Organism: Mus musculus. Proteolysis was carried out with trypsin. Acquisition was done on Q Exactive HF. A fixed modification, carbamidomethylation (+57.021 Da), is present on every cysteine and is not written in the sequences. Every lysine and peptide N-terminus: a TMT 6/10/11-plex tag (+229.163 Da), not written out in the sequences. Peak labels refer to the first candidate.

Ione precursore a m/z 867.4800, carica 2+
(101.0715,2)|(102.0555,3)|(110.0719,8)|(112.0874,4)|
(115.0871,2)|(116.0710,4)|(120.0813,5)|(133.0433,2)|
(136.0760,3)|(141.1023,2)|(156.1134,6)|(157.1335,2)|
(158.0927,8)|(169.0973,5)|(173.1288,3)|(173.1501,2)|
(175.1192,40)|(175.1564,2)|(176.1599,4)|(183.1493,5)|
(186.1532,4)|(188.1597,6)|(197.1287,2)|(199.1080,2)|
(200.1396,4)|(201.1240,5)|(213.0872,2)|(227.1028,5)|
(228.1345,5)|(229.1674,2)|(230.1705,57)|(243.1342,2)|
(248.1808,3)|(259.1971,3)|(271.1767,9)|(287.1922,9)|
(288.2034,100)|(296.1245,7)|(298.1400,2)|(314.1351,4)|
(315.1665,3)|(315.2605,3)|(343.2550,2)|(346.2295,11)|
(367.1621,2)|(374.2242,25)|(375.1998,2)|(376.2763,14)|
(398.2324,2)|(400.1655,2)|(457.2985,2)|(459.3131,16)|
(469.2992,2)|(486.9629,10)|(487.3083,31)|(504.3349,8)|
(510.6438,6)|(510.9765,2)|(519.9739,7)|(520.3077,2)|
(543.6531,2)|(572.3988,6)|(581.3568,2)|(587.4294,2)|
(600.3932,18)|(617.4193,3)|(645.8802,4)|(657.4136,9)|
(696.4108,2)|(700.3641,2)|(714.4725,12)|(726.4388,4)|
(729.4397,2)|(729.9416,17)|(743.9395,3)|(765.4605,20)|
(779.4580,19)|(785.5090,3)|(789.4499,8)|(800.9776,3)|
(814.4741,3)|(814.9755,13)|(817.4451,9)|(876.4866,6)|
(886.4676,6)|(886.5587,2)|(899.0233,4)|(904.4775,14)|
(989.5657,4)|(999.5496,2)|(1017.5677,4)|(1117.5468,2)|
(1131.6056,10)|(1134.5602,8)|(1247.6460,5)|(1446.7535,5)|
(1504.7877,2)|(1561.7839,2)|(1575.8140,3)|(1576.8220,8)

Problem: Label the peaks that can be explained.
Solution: y1 (175.1192), y2 (288.2034), y10 (1134.5602), y11 (1247.6460), b1 (287.1922), b2 (374.2242), b3 (487.3083), b4 (600.3932), b5 (657.4136), b6 (817.4451), b7 (904.4775), b8 (1017.5677), b9 (1131.6056), b12 (1446.7535), y1-NH3 (158.0927), y2-NH3 (271.1767), y6-NH3 (700.3641), b3-H2O (469.2992), b7-H2O (886.4676), b8-H2O (999.5496), a1 (259.1971), a2 (346.2295), a3 (459.3131), a4 (572.3988), a6 (789.4499), a7 (876.4866), a8 (989.5657), int(SL-CO) (173.1288), int(IN-CO) (200.1396), int(SL) (201.1240), int(IN) (228.1345), int(SIN) (315.1665), Imm-R-NH3 (112.0874), Imm-C(cam) (133.0433), whole tag (230.1705)

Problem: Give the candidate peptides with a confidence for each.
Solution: GSLLGCSINISDIR [99%]

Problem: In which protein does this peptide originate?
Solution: Calpain-1 catalytic subunit (Capn1, O35350), residues 245 to 258.

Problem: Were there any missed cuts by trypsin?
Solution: No site was missed.

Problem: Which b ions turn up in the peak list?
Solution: b1, b2, b3, b4, b5, b6, b7, b8, b9 and b12.